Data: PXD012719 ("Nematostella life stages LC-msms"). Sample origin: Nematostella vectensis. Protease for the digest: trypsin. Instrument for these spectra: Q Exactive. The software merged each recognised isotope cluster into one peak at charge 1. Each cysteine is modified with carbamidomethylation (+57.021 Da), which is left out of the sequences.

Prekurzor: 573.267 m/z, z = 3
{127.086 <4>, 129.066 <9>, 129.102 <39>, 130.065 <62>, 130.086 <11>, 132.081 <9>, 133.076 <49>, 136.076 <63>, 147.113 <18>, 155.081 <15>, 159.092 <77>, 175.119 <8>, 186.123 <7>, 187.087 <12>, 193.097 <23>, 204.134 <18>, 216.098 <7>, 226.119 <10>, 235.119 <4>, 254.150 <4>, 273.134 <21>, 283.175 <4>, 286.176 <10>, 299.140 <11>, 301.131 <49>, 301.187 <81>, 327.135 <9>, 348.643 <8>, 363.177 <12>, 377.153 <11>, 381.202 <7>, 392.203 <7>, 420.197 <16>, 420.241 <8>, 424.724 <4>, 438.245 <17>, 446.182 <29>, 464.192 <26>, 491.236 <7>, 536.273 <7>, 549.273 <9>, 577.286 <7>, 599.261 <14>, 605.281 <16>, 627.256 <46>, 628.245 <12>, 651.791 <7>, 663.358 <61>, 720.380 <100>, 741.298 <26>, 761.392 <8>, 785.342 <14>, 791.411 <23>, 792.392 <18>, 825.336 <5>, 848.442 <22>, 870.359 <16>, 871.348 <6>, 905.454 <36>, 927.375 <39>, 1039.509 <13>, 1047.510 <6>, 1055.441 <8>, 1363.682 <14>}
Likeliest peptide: HYYYWGGAGPQHPGK
Match probability: 99%
Theoretical neutral mass: 1716.7797 Da | Share of listed intensity explained: 71% | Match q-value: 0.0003 | Protein: Uncharacterized protein (NEMVEDRAFT_v1g118629, A7SHM3) | Position in protein: 8-22 | Stretches of unproven order: H1-Y2, P10-Q11
Peak annotations:
{127.086 <4> [GP-CO internal], 129.066 <9> [GA internal], 129.102 <39> [y1-H2O], 130.065 <62> [none], 130.086 <11> [y1-NH3], 132.081 <9> [none], 133.076 <49> [none], 136.076 <63> [immonium Y], 147.113 <18> [y1], 155.081 <15> [GP internal], 159.092 <77> [immonium W], 175.119 <8> [none], 186.123 <7> [y2-H2O], 187.087 <12> [none], 193.097 <23> [none], 204.134 <18> [y2], 216.098 <7> [none], 226.119 <10> [PQ internal], 235.119 <4> [HP internal], 254.150 <4> [none], 273.134 <21> [a2], 283.175 <4> [y3-H2O], 286.176 <10> [none], 299.140 <11> [YY-CO internal], 301.131 <49> [b2], 301.187 <81> [y3], 327.135 <9> [YY internal], 348.643 <8> [none], 363.177 <12> [PQH internal], 377.153 <11> [none], 381.202 <7> [none], 392.203 <7> [none], 420.197 <16> [GPQH internal], 420.241 <8> [none], 424.724 <4> [y9^2], 438.245 <17> [y4], 446.182 <29> [b3-H2O], 464.192 <26> [b3], 491.236 <7> [none], 536.273 <7> [none], 549.273 <9> [y5-NH3], 577.286 <7> [none], 599.261 <14> [a4], 605.281 <16> [none], 627.256 <46> [b4], 628.245 <12> [none], 651.791 <7> [none], 663.358 <61> [y6], 720.380 <100> [y7], 741.298 <26> [none], 761.392 <8> [none], 785.342 <14> [none], 791.411 <23> [y8], 792.392 <18> [none], 825.336 <5> [none], 848.442 <22> [y9], 870.359 <16> [b6], 871.348 <6> [none], 905.454 <36> [y10], 927.375 <39> [b7], 1039.509 <13> [none], 1047.510 <6> [none], 1055.441 <8> [b9], 1363.682 <14> [none]}